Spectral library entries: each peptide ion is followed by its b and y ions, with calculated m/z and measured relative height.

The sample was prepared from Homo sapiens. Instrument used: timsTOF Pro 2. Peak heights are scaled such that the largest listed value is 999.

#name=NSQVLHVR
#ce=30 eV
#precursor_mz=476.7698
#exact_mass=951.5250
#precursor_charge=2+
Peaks
mz=411.246, i=759, assignment=y3
mz=429.209, i=837, assignment=b4
mz=524.330, i=999, assignment=y4
mz=623.399, i=260, assignment=y5
mz=751.457, i=175, assignment=y6

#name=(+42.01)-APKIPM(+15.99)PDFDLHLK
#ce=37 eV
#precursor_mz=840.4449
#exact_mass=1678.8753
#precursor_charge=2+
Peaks
mz=397.256, i=250, assignment=y3
mz=452.287, i=285, assignment=b4
mz=510.340, i=999, assignment=y4
mz=549.340, i=333, assignment=b5
mz=625.367, i=273, assignment=y5
mz=696.375, i=932, assignment=b6
mz=772.435, i=412, assignment=y6
mz=887.462, i=415, assignment=y7
mz=908.455, i=216, assignment=b8
mz=984.515, i=942, assignment=y8
mz=1170.550, i=631, assignment=b10
mz=1283.634, i=339, assignment=b11
mz=1420.693, i=168, assignment=b12

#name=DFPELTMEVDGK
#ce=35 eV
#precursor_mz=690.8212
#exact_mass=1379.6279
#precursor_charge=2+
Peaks
mz=319.161, i=776, assignment=y3
mz=418.230, i=223, assignment=y4
mz=489.198, i=233, assignment=b4
mz=547.272, i=616, assignment=y5
mz=678.313, i=461, assignment=y6
mz=703.330, i=354, assignment=b6
mz=779.360, i=509, assignment=y7
mz=892.444, i=999, assignment=y8
mz=1021.487, i=485, assignment=y9
mz=1118.540, i=170, assignment=y10

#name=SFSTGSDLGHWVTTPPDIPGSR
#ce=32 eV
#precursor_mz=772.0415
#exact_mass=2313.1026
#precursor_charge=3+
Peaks
mz=416.225, i=568, assignment=y4
mz=419.725, i=999, assignment=y8^2+
mz=470.248, i=803, assignment=y9^2+
mz=529.309, i=680, assignment=y5
mz=741.389, i=274, assignment=y7
mz=795.352, i=323, assignment=b8
mz=838.442, i=617, assignment=y8
mz=852.373, i=289, assignment=b9
mz=939.489, i=318, assignment=y9
mz=1040.508, i=446, assignment=y20^2+
mz=1040.537, i=122, assignment=y10
mz=1114.043, i=348, assignment=y21^2+
mz=1139.605, i=362, assignment=y11
mz=1375.628, i=397, assignment=b13

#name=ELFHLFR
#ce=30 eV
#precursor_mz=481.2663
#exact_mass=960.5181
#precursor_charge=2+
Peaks
mz=322.187, i=618, assignment=y2
mz=435.271, i=999, assignment=y3
mz=572.330, i=574, assignment=y4
mz=640.345, i=260, assignment=b5
mz=719.399, i=877, assignment=y5

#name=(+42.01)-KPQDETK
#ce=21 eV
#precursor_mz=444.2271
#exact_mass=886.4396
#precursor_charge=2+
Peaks
mz=248.160, i=166, assignment=y2
mz=268.166, i=999, assignment=b2
mz=377.203, i=100, assignment=y3
mz=396.224, i=169, assignment=b3
mz=492.230, i=486, assignment=y4
mz=511.251, i=204, assignment=b4
mz=620.289, i=147, assignment=y5

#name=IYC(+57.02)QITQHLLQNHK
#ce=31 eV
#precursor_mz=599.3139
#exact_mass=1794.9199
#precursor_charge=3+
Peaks
mz=284.172, i=779, assignment=y2
mz=526.273, i=437, assignment=y4
mz=559.807, i=999, assignment=y9^2+
mz=565.244, i=381, assignment=b4
mz=639.357, i=80, assignment=y5
mz=680.378, i=397, assignment=y11^2+
mz=752.441, i=261, assignment=y6
mz=760.394, i=995, assignment=y12^2+
mz=841.925, i=979, assignment=y13^2+
mz=889.500, i=361, assignment=y7
mz=1017.559, i=293, assignment=y8
mz=1044.493, i=421, assignment=b8
mz=1118.607, i=100, assignment=y9

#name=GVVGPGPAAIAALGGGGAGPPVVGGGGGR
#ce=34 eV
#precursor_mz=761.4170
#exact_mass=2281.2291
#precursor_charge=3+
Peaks
mz=289.162, i=373, assignment=y3
mz=313.187, i=999, assignment=b4
mz=410.240, i=359, assignment=b5
mz=426.738, i=703, assignment=y10^2+
mz=460.226, i=795, assignment=y6
mz=559.295, i=480, assignment=y7
mz=604.810, i=456, assignment=y16^2+
mz=635.351, i=306, assignment=b8
mz=658.363, i=315, assignment=y8
mz=661.352, i=480, assignment=y17^2+
mz=706.388, i=519, assignment=b9
mz=755.416, i=340, assignment=y9
mz=819.472, i=271, assignment=b10
mz=852.469, i=805, assignment=y10
mz=890.509, i=621, assignment=b11
mz=908.495, i=344, assignment=y23^2+
mz=909.490, i=451, assignment=y11
mz=961.547, i=500, assignment=b12
mz=980.527, i=577, assignment=y12
mz=1037.549, i=315, assignment=y13
mz=1094.570, i=242, assignment=y14
mz=1131.652, i=199, assignment=b14
mz=1151.592, i=267, assignment=y15
mz=1188.674, i=354, assignment=b15
mz=1208.613, i=141, assignment=y16
mz=1430.775, i=267, assignment=b19

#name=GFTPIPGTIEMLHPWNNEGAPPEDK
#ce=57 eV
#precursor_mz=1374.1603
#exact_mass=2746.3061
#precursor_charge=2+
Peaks
mz=488.235, i=558, assignment=y4
mz=516.282, i=580, assignment=b5
mz=585.288, i=709, assignment=y5
mz=656.325, i=999, assignment=y6
mz=1353.607, i=268, assignment=y12

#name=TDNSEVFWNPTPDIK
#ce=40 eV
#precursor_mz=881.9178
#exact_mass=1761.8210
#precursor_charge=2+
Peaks
mz=331.125, i=348, assignment=b3
mz=418.157, i=396, assignment=b4
mz=472.277, i=999, assignment=y4
mz=547.199, i=477, assignment=b5
mz=573.324, i=406, assignment=y5
mz=646.268, i=554, assignment=b6
mz=670.377, i=674, assignment=y6
mz=784.420, i=790, assignment=y7
mz=793.336, i=512, assignment=b7
mz=970.499, i=493, assignment=y8
mz=979.416, i=148, assignment=b8
mz=1093.458, i=261, assignment=b9
mz=1117.568, i=467, assignment=y9
mz=1216.636, i=274, assignment=y10
mz=1291.559, i=187, assignment=b11
mz=1345.679, i=342, assignment=y11

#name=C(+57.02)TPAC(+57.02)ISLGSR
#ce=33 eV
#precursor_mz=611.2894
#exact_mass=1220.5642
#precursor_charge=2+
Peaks
mz=319.172, i=525, assignment=y3
mz=430.175, i=554, assignment=b4
mz=432.257, i=785, assignment=y4
mz=519.289, i=999, assignment=y5
mz=590.206, i=491, assignment=b5
mz=632.373, i=219, assignment=y6
mz=792.403, i=485, assignment=y7
mz=863.440, i=404, assignment=y8
mz=960.493, i=808, assignment=y9